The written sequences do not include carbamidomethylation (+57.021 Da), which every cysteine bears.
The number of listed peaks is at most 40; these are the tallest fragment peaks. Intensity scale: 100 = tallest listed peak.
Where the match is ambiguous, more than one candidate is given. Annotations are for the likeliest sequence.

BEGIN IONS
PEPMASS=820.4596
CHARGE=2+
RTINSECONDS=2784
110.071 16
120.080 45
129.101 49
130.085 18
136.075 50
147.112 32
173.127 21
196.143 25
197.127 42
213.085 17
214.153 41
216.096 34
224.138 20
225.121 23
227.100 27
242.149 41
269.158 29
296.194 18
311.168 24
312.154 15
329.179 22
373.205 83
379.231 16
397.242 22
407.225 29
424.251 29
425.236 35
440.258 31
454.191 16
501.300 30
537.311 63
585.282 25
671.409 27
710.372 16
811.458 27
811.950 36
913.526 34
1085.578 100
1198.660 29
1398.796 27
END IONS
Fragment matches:
| m/z | ion |
|---|---|
| 147.112 | y1 |
| 373.205 | y3 |
| 501.300 | y4 |
| 671.409 | y6 |
| 913.526 | y8 |
| 1085.578 | y10 |
| 1198.660 | y11 |
| 242.149 | b2 |
| 329.179 | b3 |
| 129.101 | y1-H2O |
| 130.085 | y1-NH3 |
| 224.138 | b2-H2O |
| 225.121 | b2-NH3 |
| 311.168 | b3-H2O |
| 312.154 | b3-NH3 |
| 424.251 | b4-H2O |
| 425.236 | b4-NH3 |
| 710.372 | b7-NH3 |
| 214.153 | a2 |
| 811.458 | prec-H2O++ |
| 811.950 | prec-NH3++ |
| 227.100 | int PQ(deam) |
Sequences that fit: {"QLSLLGDLEGLKPQ(deam)K": 0.99}
Modifications: deamidation on Q14; Molecular formula: C73H126N18O24; Precursor mass error: -8.9 ppm; Matched intensity: 59%; Cleavages seen: 9 of 14; From protein: Carboxypeptidase A5 (CPA5, Q8WXQ8); Protein's organism: Homo sapiens

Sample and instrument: This one is from Homo sapiens. The proteins were cleaved with trypsin. Ions fragmented via HCD.